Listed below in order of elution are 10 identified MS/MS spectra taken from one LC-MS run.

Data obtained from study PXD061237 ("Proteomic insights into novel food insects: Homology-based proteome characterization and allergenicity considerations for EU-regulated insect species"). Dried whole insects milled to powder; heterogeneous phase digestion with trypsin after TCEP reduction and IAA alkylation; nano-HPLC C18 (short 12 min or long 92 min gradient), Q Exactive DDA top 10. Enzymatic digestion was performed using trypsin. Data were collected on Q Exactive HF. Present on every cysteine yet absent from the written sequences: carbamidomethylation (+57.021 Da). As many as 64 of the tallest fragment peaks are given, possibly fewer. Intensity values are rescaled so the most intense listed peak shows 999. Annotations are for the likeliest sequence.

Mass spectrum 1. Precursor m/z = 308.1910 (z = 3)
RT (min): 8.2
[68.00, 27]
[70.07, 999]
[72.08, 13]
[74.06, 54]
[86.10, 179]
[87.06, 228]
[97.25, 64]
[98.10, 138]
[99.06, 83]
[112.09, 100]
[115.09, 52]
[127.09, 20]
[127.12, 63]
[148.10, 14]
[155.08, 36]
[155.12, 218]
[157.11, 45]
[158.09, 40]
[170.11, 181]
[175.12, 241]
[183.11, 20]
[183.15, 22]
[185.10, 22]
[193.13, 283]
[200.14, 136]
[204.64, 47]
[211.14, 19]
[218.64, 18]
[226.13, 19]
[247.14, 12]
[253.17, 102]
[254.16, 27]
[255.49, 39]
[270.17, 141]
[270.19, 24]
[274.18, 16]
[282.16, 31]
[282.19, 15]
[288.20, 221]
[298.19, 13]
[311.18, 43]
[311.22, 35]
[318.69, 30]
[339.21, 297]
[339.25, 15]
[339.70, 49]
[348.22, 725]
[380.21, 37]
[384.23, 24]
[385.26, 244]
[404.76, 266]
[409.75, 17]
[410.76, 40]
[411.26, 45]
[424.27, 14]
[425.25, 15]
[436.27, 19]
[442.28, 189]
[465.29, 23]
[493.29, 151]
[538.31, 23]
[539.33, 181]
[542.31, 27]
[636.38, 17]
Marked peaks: 175.12 is y1 +R | 288.20 is y2 +I | 442.28 is y4 +PG | 539.33 is y5 +P | 270.17 is y5^2 | 348.22 is y6^2 +R | 404.76 is y7^2 +L | 384.23 is b3 +NLR | 157.11 is y1-H2O | 158.09 is y1-NH3 | 270.19 is y2-H2O | 424.27 is y4-H2O | 425.25 is y4-NH3 | 339.70 is y6-NH3^2 | 87.06 is a1 | 200.14 is a2 | 127.09 is int PG-CO | 155.08 is int PG | 254.16 is int RP | 70.07 is immonium P | 86.10 is immonium L/I | 112.09 is immonium R-NH3
Interpretation: NLRPPGIR
Confidence in the match: very high
Elemental formula: C40H71N15O10; Bonds covered: 6 of 7; Neutral mass: 921.551 Da

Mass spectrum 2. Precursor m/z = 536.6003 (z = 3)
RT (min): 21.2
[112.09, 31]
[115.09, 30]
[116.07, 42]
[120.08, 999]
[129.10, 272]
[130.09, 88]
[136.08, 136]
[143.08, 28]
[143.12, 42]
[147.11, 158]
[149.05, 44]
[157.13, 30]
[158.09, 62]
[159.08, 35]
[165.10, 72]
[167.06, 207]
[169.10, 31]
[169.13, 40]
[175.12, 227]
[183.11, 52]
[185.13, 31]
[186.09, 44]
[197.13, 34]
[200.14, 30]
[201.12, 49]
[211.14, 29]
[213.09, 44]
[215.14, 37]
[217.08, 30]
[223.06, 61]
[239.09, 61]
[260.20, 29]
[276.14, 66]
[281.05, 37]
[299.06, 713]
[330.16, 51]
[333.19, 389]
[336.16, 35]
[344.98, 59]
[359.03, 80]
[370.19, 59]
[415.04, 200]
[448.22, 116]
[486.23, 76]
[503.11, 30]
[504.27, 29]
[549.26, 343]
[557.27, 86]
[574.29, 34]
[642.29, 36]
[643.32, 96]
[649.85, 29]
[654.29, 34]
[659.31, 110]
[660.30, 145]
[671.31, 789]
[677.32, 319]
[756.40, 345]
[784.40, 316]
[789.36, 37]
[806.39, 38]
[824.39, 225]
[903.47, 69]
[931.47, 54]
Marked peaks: 175.12 is y1 +R | 333.19 is y3 +GT | 448.22 is y4 +D | 549.26 is y5 +T | 677.32 is y6 +Q | 824.39 is y7 +F | 486.23 is b4 | 557.27 is b5 +A | 671.31 is b6 +N | 336.16 is b6^2 | 784.40 is b7 +I | 931.47 is b8 +F | 158.09 is y1-NH3 | 659.31 is y6-H2O | 660.30 is y6-NH3 | 330.16 is y6-H2O^2 | 654.29 is b6-NH3 | 643.32 is a6 | 756.40 is a7 | 903.47 is a8 | 159.08 is int GT | 186.09 is int AN | 217.08 is int TD | 276.14 is int FQ | 112.09 is immonium R-NH3 | 120.08 is immonium F
Interpretation: AREEANIFQTDGTR
Confidence in the match: very high
Elemental formula: C66H106N22O25; Bonds covered: 9 of 13; Neutral mass: 1606.779 Da

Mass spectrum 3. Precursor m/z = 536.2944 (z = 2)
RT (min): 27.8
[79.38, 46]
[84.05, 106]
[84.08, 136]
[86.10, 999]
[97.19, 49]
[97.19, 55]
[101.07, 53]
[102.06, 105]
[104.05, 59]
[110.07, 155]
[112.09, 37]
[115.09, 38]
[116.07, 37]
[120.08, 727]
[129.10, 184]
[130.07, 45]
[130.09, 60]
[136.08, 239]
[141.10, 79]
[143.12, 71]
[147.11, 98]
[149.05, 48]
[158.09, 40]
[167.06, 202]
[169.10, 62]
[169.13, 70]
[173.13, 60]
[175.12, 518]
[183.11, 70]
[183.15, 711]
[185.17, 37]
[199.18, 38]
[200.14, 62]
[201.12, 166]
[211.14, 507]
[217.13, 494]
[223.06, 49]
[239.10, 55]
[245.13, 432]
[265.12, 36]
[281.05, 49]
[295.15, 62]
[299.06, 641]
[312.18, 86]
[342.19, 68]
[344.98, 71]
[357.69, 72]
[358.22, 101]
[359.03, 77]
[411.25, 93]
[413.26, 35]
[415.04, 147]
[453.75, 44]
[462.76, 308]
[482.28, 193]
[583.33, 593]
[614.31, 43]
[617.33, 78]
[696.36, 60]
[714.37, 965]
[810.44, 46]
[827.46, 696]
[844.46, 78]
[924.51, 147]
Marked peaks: 175.12 is y1 +R | 312.18 is y2 +H | 411.25 is y3 +V | 482.28 is y4 +A | 583.33 is y5 +T | 714.37 is y6 +M | 357.69 is y6^2 | 827.46 is y7 +L | 924.51 is y8 +P | 462.76 is y8^2 | 245.13 is b2 +FP | 358.22 is b3 +L | 158.09 is y1-NH3 | 295.15 is y2-NH3 | 696.36 is y6-H2O | 453.75 is y8-H2O^2 | 217.13 is a2 | 183.15 is int PL-CO | 211.14 is int PL | 342.19 is int PLM | 86.10 is immonium L/I | 104.05 is immonium M | 110.07 is immonium H | 112.09 is immonium R-NH3 | 120.08 is immonium F
Interpretation: FPLMTAVHR
Confidence in the match: very high
Elemental formula: C49H78N14O11S; Bonds covered: 8 of 8; Neutral mass: 1070.574 Da

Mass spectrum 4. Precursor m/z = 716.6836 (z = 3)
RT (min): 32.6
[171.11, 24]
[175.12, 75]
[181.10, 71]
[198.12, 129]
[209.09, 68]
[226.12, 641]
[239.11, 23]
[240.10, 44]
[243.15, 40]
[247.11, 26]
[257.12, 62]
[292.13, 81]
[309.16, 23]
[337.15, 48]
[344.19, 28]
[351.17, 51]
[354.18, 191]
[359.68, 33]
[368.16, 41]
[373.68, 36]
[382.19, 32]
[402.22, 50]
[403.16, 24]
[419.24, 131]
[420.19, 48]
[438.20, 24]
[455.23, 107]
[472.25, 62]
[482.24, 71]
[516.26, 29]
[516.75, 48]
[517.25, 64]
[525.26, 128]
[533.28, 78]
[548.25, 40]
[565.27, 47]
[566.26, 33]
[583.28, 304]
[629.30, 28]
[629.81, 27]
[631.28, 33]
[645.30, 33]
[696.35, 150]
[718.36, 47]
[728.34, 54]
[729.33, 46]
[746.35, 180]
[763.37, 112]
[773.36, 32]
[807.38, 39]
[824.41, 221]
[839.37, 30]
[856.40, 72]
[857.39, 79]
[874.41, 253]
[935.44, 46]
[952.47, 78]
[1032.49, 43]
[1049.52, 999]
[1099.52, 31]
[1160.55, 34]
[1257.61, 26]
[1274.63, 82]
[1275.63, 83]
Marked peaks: 175.12 is y1 +R | 419.24 is y3 +PF | 533.28 is y4 +N | 696.35 is y5 +Y | 824.41 is y6 +Q | 952.47 is y7 +Q | 1049.52 is y8 +P | 525.26 is y8^2 | 1274.63 is y10 +PQ | 455.23 is b4 | 583.28 is b5 +Q | 746.35 is b6 +Y | 874.41 is b7 +Q | 1099.52 is b9 +PQ | 402.22 is y3-NH3 | 516.26 is y4-NH3 | 807.38 is y6-NH3 | 935.44 is y7-NH3 | 1032.49 is y8-NH3 | 516.75 is y8-NH3^2 | 1160.55 is y9-NH3 | 1257.61 is y10-NH3 | 629.30 is y10-NH3^2 | 181.10 is b2-H2O | 309.16 is b3-H2O | 438.20 is b4-NH3 | 565.27 is b5-H2O | 728.34 is b6-H2O | 729.33 is b6-NH3 | 856.40 is b7-H2O | 171.11 is a2 | 198.12 is int PQ-CO | 226.12 is int PQ | 257.12 is int QQ | 292.13 is int QY | 354.18 is int PQQ | 420.19 is int QQY | 482.24 is int PQQQ | 548.25 is int QQQY | 631.28 is int PQQYN | 645.30 is int PQQQY | 773.36 is int PQQQYQ | 1275.63 is y10 isotope
Interpretation: TPQQQYQPQPQQYNPFR
Confidence in the match: very high
Elemental formula: C96H138N28O29; Bonds covered: 11 of 16; Neutral mass: 2147.029 Da

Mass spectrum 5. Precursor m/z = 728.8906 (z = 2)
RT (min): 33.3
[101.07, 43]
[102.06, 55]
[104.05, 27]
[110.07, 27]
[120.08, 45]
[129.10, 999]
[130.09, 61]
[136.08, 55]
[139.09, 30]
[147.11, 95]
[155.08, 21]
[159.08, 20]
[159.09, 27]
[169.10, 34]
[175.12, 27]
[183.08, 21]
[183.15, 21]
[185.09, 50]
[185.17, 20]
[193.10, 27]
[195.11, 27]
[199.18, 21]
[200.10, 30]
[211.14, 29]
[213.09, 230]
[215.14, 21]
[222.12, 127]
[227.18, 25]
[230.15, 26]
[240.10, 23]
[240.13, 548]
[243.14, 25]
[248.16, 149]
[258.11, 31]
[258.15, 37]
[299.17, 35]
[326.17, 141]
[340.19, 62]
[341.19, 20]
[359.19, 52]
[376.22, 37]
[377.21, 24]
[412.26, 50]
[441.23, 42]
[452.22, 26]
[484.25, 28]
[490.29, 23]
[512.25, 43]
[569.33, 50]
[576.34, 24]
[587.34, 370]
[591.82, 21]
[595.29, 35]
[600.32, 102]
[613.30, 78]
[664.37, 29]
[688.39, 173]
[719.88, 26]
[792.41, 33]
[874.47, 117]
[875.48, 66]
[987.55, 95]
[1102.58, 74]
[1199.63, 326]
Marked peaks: 147.11 is y1 +K | 248.16 is y2 +T | 377.21 is y3 +E | 490.29 is y4 +L | 587.34 is y5 +P | 688.39 is y6 +T | 874.47 is y7 +W | 987.55 is y8 +L | 1102.58 is y9 +D | 1199.63 is y10 +P | 600.32 is y10^2 | 664.37 is y11^2 +K | 258.15 is b2 +EK | 129.10 is y1-H2O | 130.09 is y1-NH3 | 359.19 is y3-H2O | 569.33 is y5-H2O | 240.13 is b2-H2O | 452.22 is b4-H2O | 102.06 is a1 | 230.15 is a2 | 719.88 is precursor-H2O^2 | 183.15 is int PL-CO | 185.09 is int PD-CO | 211.14 is int PL | 213.09 is int PD | 215.14 is int LE-CO | 243.14 is int LE | 326.17 is int PDL | 340.19 is int PLE | 341.19 is int KPD | 441.23 is int TPLE | 512.25 is int PDLW | 613.30 is int PDLWT | 159.09 is immonium W
Interpretation: EKPDLWTPLETK
Confidence in the match: very high
Elemental formula: C67H105N15O21; Bonds covered: 11 of 11; Neutral mass: 1455.767 Da

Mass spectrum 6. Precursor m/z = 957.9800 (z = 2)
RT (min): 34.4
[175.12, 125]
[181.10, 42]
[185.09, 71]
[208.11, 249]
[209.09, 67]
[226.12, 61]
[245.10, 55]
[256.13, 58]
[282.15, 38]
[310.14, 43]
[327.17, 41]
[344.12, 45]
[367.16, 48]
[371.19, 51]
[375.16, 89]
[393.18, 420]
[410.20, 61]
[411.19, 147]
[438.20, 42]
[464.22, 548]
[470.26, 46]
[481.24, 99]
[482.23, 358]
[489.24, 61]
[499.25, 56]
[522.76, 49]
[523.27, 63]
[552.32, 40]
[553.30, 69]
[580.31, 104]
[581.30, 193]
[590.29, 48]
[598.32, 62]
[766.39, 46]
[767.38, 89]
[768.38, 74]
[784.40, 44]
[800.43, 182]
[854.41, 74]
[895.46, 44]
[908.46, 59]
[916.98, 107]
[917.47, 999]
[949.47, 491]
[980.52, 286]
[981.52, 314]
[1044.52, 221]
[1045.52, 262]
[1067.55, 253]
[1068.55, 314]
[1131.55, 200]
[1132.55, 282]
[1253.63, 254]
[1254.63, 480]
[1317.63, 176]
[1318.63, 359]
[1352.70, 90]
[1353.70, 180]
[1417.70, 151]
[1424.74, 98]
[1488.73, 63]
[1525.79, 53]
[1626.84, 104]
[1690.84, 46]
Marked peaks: 175.12 is y1 +R | 489.24 is y4 +NAE | 590.29 is y5 +T | 800.43 is y7 +PL | 1044.52 is y9 +PM(ox) | 522.76 is y9^2 | 1131.55 is y10 +S | 1317.63 is y11 +W | 226.12 is b2 +QP | 327.17 is b3 +T | 499.25 is b5 +TA | 598.32 is b6 +V | 784.40 is b7 +W | 980.52 is y9-CH4SO | 1067.55 is y10-CH4SO | 1253.63 is y11-CH4SO | 1352.70 is y12-CH4SO | 208.11 is b2-H2O | 209.09 is b2-NH3 | 310.14 is b3-NH3 | 410.20 is b4-H2O | 411.19 is b4-NH3 | 481.24 is b5-H2O | 482.23 is b5-NH3 | 580.31 is b6-H2O | 581.30 is b6-NH3 | 766.39 is b7-H2O | 854.41 is b8-NH3 | 949.47 is precursor-NH3^2 | 371.19 is int PTTA | 470.26 is int PTTAV | 523.27 is y9^2 isotope | 981.52 is y9-CH4SO isotope | 1045.52 is y9 isotope | 1068.55 is y10-CH4SO isotope
Interpretation: QPTTAVWSPM(ox)PLTNAER
Confidence in the match: very high
Elemental formula: C83H131N23O27S; Bonds covered: 10 of 16; Neutral mass: 1913.945 Da

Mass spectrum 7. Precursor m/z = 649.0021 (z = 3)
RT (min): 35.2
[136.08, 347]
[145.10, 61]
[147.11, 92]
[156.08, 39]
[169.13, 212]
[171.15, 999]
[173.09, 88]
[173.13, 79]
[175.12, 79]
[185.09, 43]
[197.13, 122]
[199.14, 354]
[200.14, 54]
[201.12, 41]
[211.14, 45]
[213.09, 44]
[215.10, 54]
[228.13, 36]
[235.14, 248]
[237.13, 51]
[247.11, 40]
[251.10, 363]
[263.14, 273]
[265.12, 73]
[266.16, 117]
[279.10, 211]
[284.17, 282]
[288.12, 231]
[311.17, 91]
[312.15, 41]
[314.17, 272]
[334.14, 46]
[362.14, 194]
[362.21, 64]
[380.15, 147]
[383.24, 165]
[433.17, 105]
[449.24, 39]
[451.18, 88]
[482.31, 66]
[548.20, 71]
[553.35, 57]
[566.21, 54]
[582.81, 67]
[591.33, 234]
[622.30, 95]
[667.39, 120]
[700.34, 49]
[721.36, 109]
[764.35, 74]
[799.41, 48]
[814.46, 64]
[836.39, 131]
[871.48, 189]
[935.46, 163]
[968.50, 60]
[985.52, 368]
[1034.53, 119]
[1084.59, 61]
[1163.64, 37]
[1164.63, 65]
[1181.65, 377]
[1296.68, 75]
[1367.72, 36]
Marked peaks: 147.11 is y1 +K | 284.17 is y2 +H | 383.24 is y3 +V | 482.31 is y4 +V | 553.35 is y5 +A | 667.39 is y6 +N | 814.46 is y7 +F | 871.48 is y8 +G | 985.52 is y9 +N | 1084.59 is y10 +V | 1181.65 is y11 +P | 591.33 is y11^2 | 1296.68 is y12 +D | 1367.72 is y13 +A | 199.14 is b2 +VV | 314.17 is b3 +D | 764.35 is b7 | 266.16 is y2-H2O | 968.50 is y9-NH3 | 1164.63 is y11-NH3 | 582.81 is y11-NH3^2 | 171.15 is a2 | 145.10 is int TA-CO | 169.13 is int PV-CO | 173.09 is int TA | 185.09 is int DP-CO | 197.13 is int PV | 213.09 is int DP | 215.10 is int VD | 237.13 is int VH | 247.11 is int YT-H2O | 251.10 is int DY-CO | 265.12 is int YT | 279.10 is int DY | 288.12 is int TAD | 311.17 is int PVN | 362.14 is int DYT-H2O | 380.15 is int DYT | 451.18 is int DYTA | 136.08 is immonium Y
Interpretation: VVDYTADPVNGFNAVVHK
Confidence in the match: very high
Elemental formula: C88H133N23O27; Bonds covered: 15 of 17; Neutral mass: 1943.984 Da

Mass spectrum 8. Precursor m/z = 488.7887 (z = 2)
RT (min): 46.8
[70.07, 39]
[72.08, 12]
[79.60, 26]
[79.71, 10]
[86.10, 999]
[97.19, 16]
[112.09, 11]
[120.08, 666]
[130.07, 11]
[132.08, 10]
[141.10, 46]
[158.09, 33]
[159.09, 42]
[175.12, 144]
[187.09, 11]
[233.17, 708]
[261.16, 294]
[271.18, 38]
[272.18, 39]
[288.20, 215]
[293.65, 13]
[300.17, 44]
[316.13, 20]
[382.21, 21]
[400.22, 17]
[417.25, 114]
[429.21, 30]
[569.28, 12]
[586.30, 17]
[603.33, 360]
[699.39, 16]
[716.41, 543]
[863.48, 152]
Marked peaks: 175.12 is y1 +R | 288.20 is y2 +L | 417.25 is y3 +E | 603.33 is y4 +W | 716.41 is y5 +L | 863.48 is y6 +F | 261.16 is b2 +LF | 158.09 is y1-NH3 | 271.18 is y2-NH3 | 400.22 is y3-NH3 | 586.30 is y4-NH3 | 293.65 is y4-NH3^2 | 699.39 is y5-NH3 | 233.17 is a2 | 272.18 is int LW-CO | 300.17 is int LW | 316.13 is int WE | 429.21 is int LWE | 86.10 is immonium L/I | 112.09 is immonium R-NH3 | 120.08 is immonium F | 159.09 is immonium W
Interpretation: LFLWELR
Confidence in the match: very high
Elemental formula: C49H73N11O10; Bonds covered: 6 of 6; Neutral mass: 975.563 Da

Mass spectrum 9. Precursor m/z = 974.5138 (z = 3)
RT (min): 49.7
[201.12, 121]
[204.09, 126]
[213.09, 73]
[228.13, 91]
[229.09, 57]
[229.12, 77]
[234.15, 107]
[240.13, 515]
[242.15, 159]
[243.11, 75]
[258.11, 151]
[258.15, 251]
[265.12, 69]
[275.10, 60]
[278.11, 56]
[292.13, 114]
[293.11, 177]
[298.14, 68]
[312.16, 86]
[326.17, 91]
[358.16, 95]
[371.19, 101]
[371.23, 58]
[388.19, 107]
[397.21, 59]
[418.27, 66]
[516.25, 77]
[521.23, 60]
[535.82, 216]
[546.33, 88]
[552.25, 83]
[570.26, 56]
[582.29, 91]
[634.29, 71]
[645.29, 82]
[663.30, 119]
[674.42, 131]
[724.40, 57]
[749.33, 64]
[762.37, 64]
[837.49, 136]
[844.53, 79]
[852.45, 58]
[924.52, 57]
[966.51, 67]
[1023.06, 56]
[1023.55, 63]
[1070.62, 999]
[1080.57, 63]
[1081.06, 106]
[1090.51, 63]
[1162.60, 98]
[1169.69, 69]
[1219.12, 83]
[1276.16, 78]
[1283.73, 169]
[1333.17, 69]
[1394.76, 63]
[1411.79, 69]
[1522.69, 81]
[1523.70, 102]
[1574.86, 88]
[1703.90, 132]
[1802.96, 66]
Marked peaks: 234.15 is y2 +SK | 418.27 is y4 +AL | 546.33 is y5 +Q | 674.42 is y6 +K | 844.53 is y8 +AV | 1070.62 is y10 +PE | 535.82 is y10^2 | 1169.69 is y11 +V | 1283.73 is y12 +N | 1411.79 is y13 +Q | 1574.86 is y14 +Y | 1703.90 is y15 +E | 852.45 is y15^2 | 1802.96 is y16 +V | 966.51 is y17^2 +E | 1023.06 is y18^2 +L | 1080.57 is y19^2 +D | 1219.12 is y21^2 +NY | 1276.16 is y22^2 +N | 258.15 is b3 +ASV | 371.23 is b4 +L | 201.12 is y4-NH3^2 | 1394.76 is y13-NH3 | 240.13 is b3-H2O | 582.29 is b6-NH3 | 228.13 is int LN | 229.09 is int NN | 229.12 is int DL | 243.11 is int QN | 265.12 is int EY-CO | 275.10 is int EY-H2O | 278.11 is int NY | 292.13 is int YQ | 293.11 is int EY | 298.14 is int PEA | 326.17 is int VPE | 358.16 is int DLE | 397.21 is int VPEA | 521.23 is int YDLE | 1081.06 is y19^2 isotope
Interpretation: ASVLNNYDLEVEYQNVPEAVKQALSK
Confidence in the match: very high
Elemental formula: C129H205N33O44; Bonds covered: 18 of 25; Neutral mass: 2920.520 Da

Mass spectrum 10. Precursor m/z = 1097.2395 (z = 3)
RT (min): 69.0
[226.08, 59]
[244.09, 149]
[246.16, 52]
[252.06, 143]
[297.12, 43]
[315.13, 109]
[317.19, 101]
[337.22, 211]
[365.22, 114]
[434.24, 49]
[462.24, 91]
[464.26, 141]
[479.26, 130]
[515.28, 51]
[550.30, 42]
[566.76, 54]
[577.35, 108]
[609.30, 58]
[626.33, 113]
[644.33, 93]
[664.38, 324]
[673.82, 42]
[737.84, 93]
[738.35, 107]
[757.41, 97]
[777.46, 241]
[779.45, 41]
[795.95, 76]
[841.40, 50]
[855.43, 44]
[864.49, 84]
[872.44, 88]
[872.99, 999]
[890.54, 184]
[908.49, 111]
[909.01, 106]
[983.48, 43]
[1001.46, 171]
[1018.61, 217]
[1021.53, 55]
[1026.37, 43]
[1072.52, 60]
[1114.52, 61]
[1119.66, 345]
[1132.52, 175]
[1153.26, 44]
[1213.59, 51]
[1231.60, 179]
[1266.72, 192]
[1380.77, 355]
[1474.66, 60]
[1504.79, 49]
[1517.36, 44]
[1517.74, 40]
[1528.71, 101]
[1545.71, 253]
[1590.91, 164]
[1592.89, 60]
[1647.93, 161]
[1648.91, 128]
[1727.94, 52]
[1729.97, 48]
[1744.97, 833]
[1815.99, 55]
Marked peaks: 246.16 is y2 +AR | 317.19 is y3 +A | 464.26 is y4 +F | 577.35 is y5 +L | 664.38 is y6 +S | 777.46 is y7 +L | 890.54 is y8 +L | 1018.61 is y9 +Q | 1119.66 is y10 +T | 1266.72 is y11 +F | 1380.77 is y12 +N | 1590.91 is y14 +PI | 795.95 is y14^2 | 1647.93 is y15 +G | 1744.97 is y16 +P | 872.99 is y16^2 | 1815.99 is y17 +A | 515.28 is b5 | 644.33 is b6 +E | 757.41 is b7 +L | 872.44 is b8 +D | 1132.52 is b10 +EM | 566.76 is b10^2 | 1231.60 is b11 +V | 1474.66 is b13 +NE | 737.84 is b13^2 | 1545.71 is b14 +A | 1727.94 is y16-NH3 | 864.49 is y16-NH3^2 | 1021.53 is y19-NH3^2 | 983.48 is b9-H2O | 1114.52 is b10-H2O | 1213.59 is b11-H2O | 1528.71 is b14-NH3 | 841.40 is b16-H2O^2 | 226.08 is int NE-H2O | 244.09 is int NE | 297.12 is int NEA-H2O | 315.13 is int NEA | 365.22 is int PGPI | 479.26 is int PGPIN
Interpretation: LASDKELDEMVNEAPGPINFTQLLSLFAAR
Confidence in the match: very high
Elemental formula: C146H233N37O47S; Bonds covered: 21 of 29; Neutral mass: 3288.697 Da